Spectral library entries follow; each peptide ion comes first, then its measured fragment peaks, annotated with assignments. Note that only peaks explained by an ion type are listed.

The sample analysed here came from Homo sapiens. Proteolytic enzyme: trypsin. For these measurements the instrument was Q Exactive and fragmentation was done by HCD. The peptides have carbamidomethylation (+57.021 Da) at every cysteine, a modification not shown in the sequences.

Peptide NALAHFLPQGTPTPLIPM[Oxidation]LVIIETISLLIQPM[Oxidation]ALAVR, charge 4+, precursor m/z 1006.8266
<peaks>
"110.072","9" <Imm-H>;
"158.093","7" <a2>;
"171.113","19" <internal AV>;
"175.119","20" <y1>;
"181.098","12" <internal TP-H2O>;
"183.150","22" <internal LP-CO>;
"199.108","18" <internal TP>;
"199.181","10" <internal LI-CO>;
"211.145","37" <internal LP>;
"226.119","20" <internal PQ>;
"227.176","12" <internal LI>;
"245.096","29" <internal PM[Oxidation]>;
"274.188","10" <y2>;
"283.141","7" <internal PQG>;
"299.172","9" <b3>;
"324.229","19" <internal PLI>;
"345.225","18" <y3>;
"358.180","32" <internal IPM[Oxidation]>;
"384.189","11" <internal PQGT>;
"387.222","20" <y7++>;
"409.246","25" <internal PTPL>;
"457.249","44" <internal PM[Oxidation]LV>;
"458.308","7" <y4>;
"507.269","14" <b5>;
"522.330","29" <internal PTPLI>;
"525.281","9" <b10++>;
"529.346","7" <y5>;
"570.334","30" <internal PM[Oxidation]LVI>;
"575.806","14" <b11++>;
"654.338","33" <b6>;
"683.419","19" <internal PM[Oxidation]LVII>;
"709.438","61" <y7-CH4SO>;
"739.429","8" <a7>;
"767.423","82" <b7>;
"771.417","8" <b15-NH3++>;
"773.437","100" <y7>;
"827.462","12" <b16-H2O++>;
"837.497","30" <y8-CH4SO>;
"901.496","53" <y8>;
"950.583","32" <y9-CH4SO>;
"992.535","10" <b9>;
"1014.580","54" <y9>;
"1063.666","13" <y10-CH4SO>;
"1127.665","22" <y10>;
"1132.593","20" <b11-H2O>;
"1150.604","27" <b11>;
"1240.749","7" <y11>;
"1263.787","9" <y12-CH4SO>;
"1327.782","14" <y12>;
"1348.707","8" <b13>;
"1671.933","10" <b16>
</peaks>
Est. probability: 0.99